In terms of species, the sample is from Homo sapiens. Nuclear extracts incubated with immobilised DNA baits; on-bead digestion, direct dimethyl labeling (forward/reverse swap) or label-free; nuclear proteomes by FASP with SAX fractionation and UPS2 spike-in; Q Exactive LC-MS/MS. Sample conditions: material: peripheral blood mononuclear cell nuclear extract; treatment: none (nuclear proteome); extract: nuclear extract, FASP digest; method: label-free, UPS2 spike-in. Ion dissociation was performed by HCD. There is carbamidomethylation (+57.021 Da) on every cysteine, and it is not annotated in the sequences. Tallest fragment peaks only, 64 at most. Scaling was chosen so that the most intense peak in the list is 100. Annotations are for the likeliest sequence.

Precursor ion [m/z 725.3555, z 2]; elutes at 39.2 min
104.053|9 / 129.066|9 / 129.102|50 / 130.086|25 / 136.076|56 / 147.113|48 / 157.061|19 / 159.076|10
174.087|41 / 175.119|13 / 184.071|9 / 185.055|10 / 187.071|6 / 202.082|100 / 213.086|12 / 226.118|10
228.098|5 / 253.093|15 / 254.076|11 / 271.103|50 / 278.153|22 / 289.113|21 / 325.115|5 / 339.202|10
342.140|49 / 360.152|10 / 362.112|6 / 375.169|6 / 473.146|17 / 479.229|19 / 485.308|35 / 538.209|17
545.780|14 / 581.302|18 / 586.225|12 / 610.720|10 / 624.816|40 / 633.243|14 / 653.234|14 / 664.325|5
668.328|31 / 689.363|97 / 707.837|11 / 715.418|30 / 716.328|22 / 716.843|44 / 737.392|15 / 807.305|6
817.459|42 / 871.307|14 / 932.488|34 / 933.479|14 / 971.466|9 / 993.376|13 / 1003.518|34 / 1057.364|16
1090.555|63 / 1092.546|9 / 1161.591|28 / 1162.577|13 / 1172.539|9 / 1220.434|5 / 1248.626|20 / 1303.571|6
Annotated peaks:
  104.053 M immonium
  129.102 y1-H2O
  130.086 y1-NH3
  147.113 y1
  159.076 SA internal
  174.087 a2
  184.071 b2-H2O
  185.055 b2-NH3
  187.071 AD internal
  202.082 b2
  271.103 b3-H2O
  278.153 y2
  289.113 b3
  342.140 b4-H2O
  360.152 b4
  375.169 y3-NH3
  479.229 y4
  545.780 y10++
  581.302 y11++
  624.816 y12++
  633.243 b7
  668.328 y13++
  689.363 y6
  716.843 precursor-NH3++
  817.459 y7
  932.488 y8
  971.466 b10
  1003.518 y9
  1090.555 y10
  1161.591 y11
  1172.539 b12
  1248.626 y12
Ranking:
1) NSSASADKPLSNMK | high, 99%
PTMs: none | Error: +2.4 ppm | Explained intensity: 68% | Source protein: Poly [ADP-ribose] polymerase 1 (PARP1, P09874) | Location: 381-394 | Species: Homo sapiens | Order not shown by the fragments: P9-L10, S11-N12